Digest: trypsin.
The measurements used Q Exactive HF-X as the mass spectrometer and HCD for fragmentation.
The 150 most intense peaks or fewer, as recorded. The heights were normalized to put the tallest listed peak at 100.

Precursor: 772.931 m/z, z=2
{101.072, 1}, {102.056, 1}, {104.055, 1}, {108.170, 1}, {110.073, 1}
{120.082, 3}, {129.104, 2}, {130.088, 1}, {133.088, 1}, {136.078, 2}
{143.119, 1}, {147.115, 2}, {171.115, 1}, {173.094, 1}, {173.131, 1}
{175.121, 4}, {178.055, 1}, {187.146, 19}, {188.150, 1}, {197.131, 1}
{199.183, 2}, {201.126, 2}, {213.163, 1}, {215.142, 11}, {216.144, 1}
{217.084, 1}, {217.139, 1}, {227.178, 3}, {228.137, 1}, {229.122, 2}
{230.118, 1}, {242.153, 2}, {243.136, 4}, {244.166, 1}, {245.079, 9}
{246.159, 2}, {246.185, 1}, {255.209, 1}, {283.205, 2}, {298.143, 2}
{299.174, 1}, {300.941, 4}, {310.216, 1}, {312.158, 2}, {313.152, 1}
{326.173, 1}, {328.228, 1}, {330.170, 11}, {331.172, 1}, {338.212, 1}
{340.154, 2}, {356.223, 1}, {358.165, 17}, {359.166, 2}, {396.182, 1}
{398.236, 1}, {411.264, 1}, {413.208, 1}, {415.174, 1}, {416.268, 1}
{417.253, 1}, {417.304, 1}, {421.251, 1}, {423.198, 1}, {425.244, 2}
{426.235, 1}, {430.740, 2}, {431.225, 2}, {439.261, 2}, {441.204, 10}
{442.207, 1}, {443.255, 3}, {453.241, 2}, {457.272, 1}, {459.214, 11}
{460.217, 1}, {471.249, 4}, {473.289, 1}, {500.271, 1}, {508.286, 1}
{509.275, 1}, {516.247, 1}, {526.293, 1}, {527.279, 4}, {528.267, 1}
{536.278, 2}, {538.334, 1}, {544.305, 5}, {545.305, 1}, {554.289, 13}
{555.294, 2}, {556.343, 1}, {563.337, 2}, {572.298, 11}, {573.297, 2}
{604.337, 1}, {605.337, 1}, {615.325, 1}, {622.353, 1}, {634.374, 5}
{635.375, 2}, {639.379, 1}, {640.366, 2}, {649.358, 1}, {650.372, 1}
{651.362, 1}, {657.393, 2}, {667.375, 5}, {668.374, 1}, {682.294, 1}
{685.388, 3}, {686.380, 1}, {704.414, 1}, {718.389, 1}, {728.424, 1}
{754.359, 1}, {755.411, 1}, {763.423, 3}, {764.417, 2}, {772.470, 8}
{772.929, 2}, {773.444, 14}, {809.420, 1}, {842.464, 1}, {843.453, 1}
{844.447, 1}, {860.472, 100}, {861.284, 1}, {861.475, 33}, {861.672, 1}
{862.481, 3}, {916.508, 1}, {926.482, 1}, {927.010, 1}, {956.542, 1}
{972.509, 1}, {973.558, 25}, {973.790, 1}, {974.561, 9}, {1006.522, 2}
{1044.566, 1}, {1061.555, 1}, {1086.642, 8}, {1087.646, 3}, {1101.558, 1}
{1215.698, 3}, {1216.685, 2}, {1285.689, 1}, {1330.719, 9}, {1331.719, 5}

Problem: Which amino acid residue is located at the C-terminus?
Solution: The residue is arginine (R).

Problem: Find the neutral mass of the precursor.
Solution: 1543.847 Da [(m/z − 1.00728) × 2].

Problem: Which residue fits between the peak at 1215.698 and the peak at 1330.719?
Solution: The match is aspartate (D): gap 115.021, residue mass 115.027.

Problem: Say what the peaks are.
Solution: 175.12 = y1 | 246.16 = y2 | 416.27 = y4 | 563.34 = y5 | 634.37 = y6 | 763.42 = y7 | 860.47 = y8 | 430.74 = y8^2+ | 973.56 = y9 | 1086.64 = y10 | 1215.70 = y11 | 1330.72 = y12 | 215.14 = b2 | 330.17 = b3 | 459.21 = b4 | 572.30 = b5 | 685.39 = b6 | 842.46 = y8-H2O | 843.45 = y8-NH3 | 197.13 = b2-H2O | 312.16 = b3-H2O | 441.20 = b4-H2O | 554.29 = b5-H2O | 667.38 = b6-H2O | 187.15 = a2 | 544.31 = a5 | 657.39 = a6 | 772.93 = prec^2+ | 143.12 = int AV-CO | 171.12 = int AV | 199.18 = int LL-CO | 201.13 = int LD-CO | 217.08 = int DE-CO | 227.18 = int LL | 229.12 = int LD | 242.15 = int AVA | 243.14 = int EL | 245.08 = int DE | 298.14 = int PEA | 338.21 = int ELL-H2O | 340.15 = int LDE-H2O | 356.22 = int ELL | 358.17 = int LDE | 471.25 = int LDEL | 516.25 = int PEAFA | 615.33 = int PEAFAV | 102.06 = imm. E | 120.08 = imm. F | 188.15 = a2 iso1 | 216.14 = b2 iso1 | 331.17 = b3 iso1 | 359.17 = int LDE iso1 | 442.21 = b4-H2O iso1 | 460.22 = b4 iso1 | 545.31 = a5 iso1 | 555.29 = b5-H2O iso1 | 573.30 = b5 iso1 | 635.38 = y6 iso1 | 668.37 = b6-H2O iso1 | 861.48 = y8 iso1 | 862.48 = y8 iso2 | 974.56 = y9 iso1 | 1087.65 = y10 iso1 | 1331.72 = y12 iso1

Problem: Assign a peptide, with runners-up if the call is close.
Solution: TLDELLPEAFAVAR (confidence 0.99)

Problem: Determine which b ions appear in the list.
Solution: b2, b3, b4, b5 and b6.